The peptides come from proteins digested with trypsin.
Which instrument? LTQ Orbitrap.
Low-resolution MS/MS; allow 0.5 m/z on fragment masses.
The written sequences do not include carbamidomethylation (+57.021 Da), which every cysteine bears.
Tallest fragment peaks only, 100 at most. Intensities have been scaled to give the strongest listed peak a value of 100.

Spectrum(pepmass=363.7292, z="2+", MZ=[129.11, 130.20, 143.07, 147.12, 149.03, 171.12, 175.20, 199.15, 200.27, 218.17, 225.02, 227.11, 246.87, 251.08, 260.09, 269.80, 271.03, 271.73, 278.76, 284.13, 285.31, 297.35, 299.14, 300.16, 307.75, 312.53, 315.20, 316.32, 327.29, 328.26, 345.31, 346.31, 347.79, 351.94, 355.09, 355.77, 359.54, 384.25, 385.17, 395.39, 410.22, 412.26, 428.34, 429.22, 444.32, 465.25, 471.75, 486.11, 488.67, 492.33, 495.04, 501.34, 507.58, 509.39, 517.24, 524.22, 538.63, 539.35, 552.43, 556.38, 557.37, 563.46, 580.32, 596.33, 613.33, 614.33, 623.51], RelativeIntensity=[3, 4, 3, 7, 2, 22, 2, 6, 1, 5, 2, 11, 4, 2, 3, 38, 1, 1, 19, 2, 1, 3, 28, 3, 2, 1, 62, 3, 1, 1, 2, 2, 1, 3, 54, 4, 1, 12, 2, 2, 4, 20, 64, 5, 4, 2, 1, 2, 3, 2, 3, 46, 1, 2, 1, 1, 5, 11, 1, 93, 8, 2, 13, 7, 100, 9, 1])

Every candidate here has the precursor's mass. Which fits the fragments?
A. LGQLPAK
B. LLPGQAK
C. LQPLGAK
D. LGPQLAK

Chosen: A (LGQLPAK). b and y ions matched to peaks: 12 for A, 8 for B, 5 for C and 8 for D.

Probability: 99%
Fragment matches:
129.11: y1-H2O
143.07: a2
147.12: y1
171.12: b2
218.17: y2
278.76: y5++
299.14: b3
315.20: y3
355.09: precursor-H2O++
384.25: a4
412.26: b4
428.34: y4
429.22: y4 iso1
492.33: b5-NH3
509.39: b5
539.35: y5-NH3
556.38: y5
557.37: y5 iso1
580.32: b6
596.33: y6-NH3
613.33: y6
614.33: y6 iso1